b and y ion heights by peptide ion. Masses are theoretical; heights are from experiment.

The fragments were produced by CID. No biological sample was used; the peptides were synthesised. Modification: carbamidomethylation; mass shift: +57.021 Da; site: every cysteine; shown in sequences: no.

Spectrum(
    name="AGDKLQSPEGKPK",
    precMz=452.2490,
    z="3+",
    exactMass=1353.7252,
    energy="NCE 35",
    peak_list=[(328.192, 100.0, "y6++"), (655.377, 44.0, "y6"), (700.362, 39.0, "b7"), (613.330, 36.0, "b6"), (642.351, 32.0, "y12++"), (372.261, 27.0, "y3"), (429.282, 18.0, "y4"), (558.325, 13.0, "y5"), (350.685, 10.0, "b7++"), (604.817, 10.0, "b12++"), (556.291, 8.0, "b11++"), (742.409, 8.0, "y7"), (244.093, 5.0, "b3"), (485.272, 5.0, "b5"), (307.169, 4.0, "b6++"), (492.243, 4.0, "b10++"), (399.211, 3.0, "b8++"), (129.066, 2.0, "b2"), (435.738, 1.0, "y8++")]
)

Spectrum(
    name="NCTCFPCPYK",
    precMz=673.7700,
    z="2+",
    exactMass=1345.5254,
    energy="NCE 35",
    peak_list=[(664.312, 100.0, "y5"), (1072.459, 55.0, "y8"), (971.411, 31.0, "y7"), (811.381, 28.0, "y6"), (407.229, 17.0, "y3"), (275.081, 16.0, "b2"), (616.748, 14.0, "y9++"), (940.311, 12.0, "b7"), (1200.427, 10.0, "b9"), (536.159, 7.0, "b4"), (683.228, 5.0, "b5"), (376.129, 4.0, "b3"), (567.260, 4.0, "y4"), (536.733, 2.0, "y8++"), (780.280, 2.0, "b6")]
)

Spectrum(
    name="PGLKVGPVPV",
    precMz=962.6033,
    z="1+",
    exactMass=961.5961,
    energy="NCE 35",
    peak_list=[(748.472, 100.0, "b8"), (495.329, 16.0, "b5"), (845.524, 16.0, "b9"), (396.261, 15.0, "b4"), (552.350, 10.0, "b6"), (567.350, 10.0, "y6"), (695.445, 9.0, "y7"), (649.403, 4.0, "b7"), (808.529, 4.0, "y8"), (468.282, 2.0, "y5"), (865.551, 2.0, "y9")]
)

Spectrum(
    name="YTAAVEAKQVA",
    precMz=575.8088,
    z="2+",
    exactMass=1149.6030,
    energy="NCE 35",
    peak_list=[(531.285, 100.0, "b10++"), (962.494, 58.0, "b9"), (481.751, 54.0, "b9++"), (645.357, 32.0, "y6"), (506.261, 23.0, "b5"), (744.425, 20.0, "y7"), (516.314, 17.0, "y5"), (834.436, 16.0, "b8"), (886.499, 14.0, "y9"), (445.277, 13.0, "y4"), (706.341, 12.0, "b7"), (635.304, 11.0, "b6"), (407.193, 9.0, "b4"), (815.462, 9.0, "y8"), (265.118, 5.0, "b2"), (317.182, 5.0, "y3"), (408.235, 5.0, "y8++"), (189.123, 4.0, "y2"), (443.753, 3.0, "y9++"), (336.155, 2.0, "b3"), (372.716, 2.0, "y7++"), (417.721, 2.0, "b8++"), (494.277, 2.0, "y10++"), (1061.563, 2.0, "b10")]
)

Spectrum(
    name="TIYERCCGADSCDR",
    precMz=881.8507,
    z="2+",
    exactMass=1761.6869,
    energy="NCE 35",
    peak_list=[(1226.493, 100.0, "b10"), (537.209, 72.0, "y4"), (1588.583, 24.0, "b13"), (628.732, 22.0, "y10++"), (1100.355, 10.0, "y9"), (780.294, 7.0, "y7"), (940.325, 6.0, "y8"), (663.346, 5.0, "b5"), (1111.466, 5.0, "b9"), (652.236, 4.0, "y5"), (774.785, 4.0, "y12++"), (983.407, 3.0, "b7"), (693.253, 2.0, "y11++"), (723.273, 2.0, "y6"), (823.377, 2.0, "b6"), (1040.429, 2.0, "b8"), (1313.525, 2.0, "b11"), (507.245, 1.0, "b4"), (1473.556, 1.0, "b12")]
)

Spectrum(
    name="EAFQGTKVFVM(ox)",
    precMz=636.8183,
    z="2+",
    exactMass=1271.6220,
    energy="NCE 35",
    peak_list=[(1107.583, 100.0, "b10"), (797.423, 84.0, "y7"), (536.778, 63.0, "y9++"), (1008.515, 54.0, "b9"), (265.122, 46.0, "y2"), (861.446, 36.0, "b8"), (412.190, 31.0, "y3"), (925.481, 21.0, "y8"), (476.214, 18.0, "b4"), (511.258, 18.0, "y4"), (554.295, 17.0, "b10++"), (740.401, 16.0, "y6"), (463.244, 13.0, "y8++"), (762.378, 12.0, "b7"), (348.155, 11.0, "b3"), (572.297, 10.0, "y10++"), (1072.550, 9.0, "y9"), (533.235, 7.0, "b5"), (201.087, 6.0, "b2"), (504.761, 5.0, "b9++"), (370.704, 1.0, "y6++"), (381.693, 1.0, "b7++"), (431.227, 1.0, "b8++")]
)

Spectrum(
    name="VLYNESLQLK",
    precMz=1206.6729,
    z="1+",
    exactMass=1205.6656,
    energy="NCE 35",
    peak_list=[(994.520, 100.0, "y8"), (588.372, 83.0, "y5"), (1060.567, 82.0, "b9"), (831.457, 75.0, "y7"), (947.483, 75.0, "b8"), (819.425, 40.0, "b7"), (501.340, 34.0, "y4"), (619.309, 34.0, "b5"), (717.414, 30.0, "y6"), (706.341, 18.0, "b6"), (388.255, 14.0, "y3"), (1107.604, 12.0, "y9"), (490.266, 6.0, "b4"), (376.223, 2.0, "b3")]
)

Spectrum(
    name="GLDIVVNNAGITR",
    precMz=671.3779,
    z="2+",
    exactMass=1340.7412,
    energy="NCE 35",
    peak_list=[(844.464, 100.0, "y8"), (745.395, 55.0, "y7"), (943.532, 50.0, "y9"), (498.292, 38.0, "b5"), (597.361, 34.0, "b6"), (446.272, 27.0, "y4"), (1066.589, 22.0, "b11"), (631.352, 20.0, "y6"), (276.167, 19.0, "y2"), (517.309, 17.0, "y5"), (642.867, 17.0, "y12++"), (399.224, 15.0, "b4"), (286.140, 12.0, "b3"), (586.325, 12.0, "y11++"), (896.484, 12.0, "b9"), (389.251, 11.0, "y3"), (825.446, 7.0, "b8"), (528.812, 6.0, "y10++"), (711.404, 6.0, "b7"), (953.505, 6.0, "b10"), (1167.637, 6.0, "b12"), (472.270, 4.0, "y9++"), (1056.616, 4.0, "y10"), (422.735, 2.0, "y8++"), (1171.643, 1.0, "y11")]
)